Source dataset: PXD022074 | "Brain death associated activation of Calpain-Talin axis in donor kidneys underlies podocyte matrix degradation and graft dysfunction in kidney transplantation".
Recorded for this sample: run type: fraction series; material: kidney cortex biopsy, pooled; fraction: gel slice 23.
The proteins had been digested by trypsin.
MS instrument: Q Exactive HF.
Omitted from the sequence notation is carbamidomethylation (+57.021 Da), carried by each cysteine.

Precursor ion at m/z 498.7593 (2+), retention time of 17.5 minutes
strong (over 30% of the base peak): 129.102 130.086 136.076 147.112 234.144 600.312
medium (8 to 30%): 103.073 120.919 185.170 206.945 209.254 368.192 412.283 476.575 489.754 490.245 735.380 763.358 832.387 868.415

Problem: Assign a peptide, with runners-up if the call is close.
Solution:
1. KREGEYSK - 0.99

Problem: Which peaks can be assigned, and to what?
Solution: 129.102 (y1-18); 130.086 (y1-17); 136.076 (imm. Y); 147.112 (y1); 234.144 (y2); 489.754 (prec-18^2+); 490.245 (prec-17^2+); 600.312 (b5); 832.387 (b7-18); 868.415 (y7)

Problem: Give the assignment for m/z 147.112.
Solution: m/z 147.112 is y1: the last residue (K), charge 1+.